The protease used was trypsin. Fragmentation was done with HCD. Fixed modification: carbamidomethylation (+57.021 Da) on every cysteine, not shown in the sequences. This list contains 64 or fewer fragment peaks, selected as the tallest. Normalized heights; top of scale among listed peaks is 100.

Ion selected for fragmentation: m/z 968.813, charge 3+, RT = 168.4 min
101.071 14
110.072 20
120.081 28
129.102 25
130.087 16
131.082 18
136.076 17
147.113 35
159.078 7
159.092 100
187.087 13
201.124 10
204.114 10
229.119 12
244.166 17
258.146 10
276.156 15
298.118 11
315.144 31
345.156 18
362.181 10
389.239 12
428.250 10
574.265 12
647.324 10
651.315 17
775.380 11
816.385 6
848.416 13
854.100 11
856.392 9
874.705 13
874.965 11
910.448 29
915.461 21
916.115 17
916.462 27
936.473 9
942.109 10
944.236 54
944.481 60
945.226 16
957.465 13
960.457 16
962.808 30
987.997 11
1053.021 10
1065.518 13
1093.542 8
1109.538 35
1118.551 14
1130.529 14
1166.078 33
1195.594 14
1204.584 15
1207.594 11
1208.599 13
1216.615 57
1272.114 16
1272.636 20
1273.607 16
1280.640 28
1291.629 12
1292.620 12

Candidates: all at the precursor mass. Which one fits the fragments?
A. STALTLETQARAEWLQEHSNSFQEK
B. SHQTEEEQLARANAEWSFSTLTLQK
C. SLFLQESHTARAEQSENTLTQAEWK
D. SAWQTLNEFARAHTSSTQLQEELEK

Chosen: D (SAWQTLNEFARAHTSSTQLQEELEK).

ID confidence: very strong, 99%
Ions assigned: 101.071 [immonium Q]; 110.072 [immonium H]; 120.081 [immonium F]; 129.102 [y1-18]; 130.087 [y1-17]; 131.082 [a2]; 147.113 [y1]; 159.078 [b2]; 159.092 [immonium W]; 258.146 [y2-18]; 276.156 [y2]; 315.144 [internal-WQ]; 345.156 [b3]; 389.239 [y3]; 574.265 [b5]; 647.324 [y5]; 775.380 [y6]; 916.115 [y23^3]; 962.808 [parent-18^3]; 987.997 [y17^2]; 1065.518 [b19^2]; 1109.538 [y19^2]; 1130.529 [b10-18]; 1166.078 [y20^2]; 1204.584 [y10]; 1207.594 [y21-18^2]; 1216.615 [y21^2]; 1272.114 [y22-17^2]; 1273.607 [y11-18]; 1280.640 [y22^2]; 1291.629 [y11]